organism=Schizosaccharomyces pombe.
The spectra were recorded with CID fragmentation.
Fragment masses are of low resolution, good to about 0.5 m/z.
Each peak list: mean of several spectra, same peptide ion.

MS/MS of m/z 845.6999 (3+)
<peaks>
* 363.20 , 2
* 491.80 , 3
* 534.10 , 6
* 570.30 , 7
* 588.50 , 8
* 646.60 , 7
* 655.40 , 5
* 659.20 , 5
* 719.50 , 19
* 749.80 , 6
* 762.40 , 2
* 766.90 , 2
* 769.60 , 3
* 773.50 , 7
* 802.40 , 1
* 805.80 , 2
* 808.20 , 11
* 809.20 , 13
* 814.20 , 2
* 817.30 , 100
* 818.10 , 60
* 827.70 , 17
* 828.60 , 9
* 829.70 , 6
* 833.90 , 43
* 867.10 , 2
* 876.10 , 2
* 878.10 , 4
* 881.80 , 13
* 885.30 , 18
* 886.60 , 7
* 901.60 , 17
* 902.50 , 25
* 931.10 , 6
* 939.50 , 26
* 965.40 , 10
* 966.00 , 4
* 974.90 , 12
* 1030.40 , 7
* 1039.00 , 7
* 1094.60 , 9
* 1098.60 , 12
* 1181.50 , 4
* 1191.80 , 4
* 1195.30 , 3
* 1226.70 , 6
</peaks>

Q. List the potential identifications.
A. DTIEEANEPVQENTSEEQEDTK [high, 99%]

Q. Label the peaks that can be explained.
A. 363.20 y3, 965.40 y8, 534.10 y9^2, 655.40 y11^2, 719.50 y12^2, 817.30 y14^2, 881.80 y15^2, 974.90 y17^2, 1039.00 y18^2, 588.50 b5, 659.20 b6, 773.50 b7, 902.50 b8, 1098.60 b10, 1226.70 b11, 1195.30 b21^2, 1094.60 y19-H2O^2, 570.30 b5-H2O, 885.30 b16-H2O^2 or b8-NH3

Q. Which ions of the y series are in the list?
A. y3, y8, y9, y11, y12, y14, y15, y17 and y18.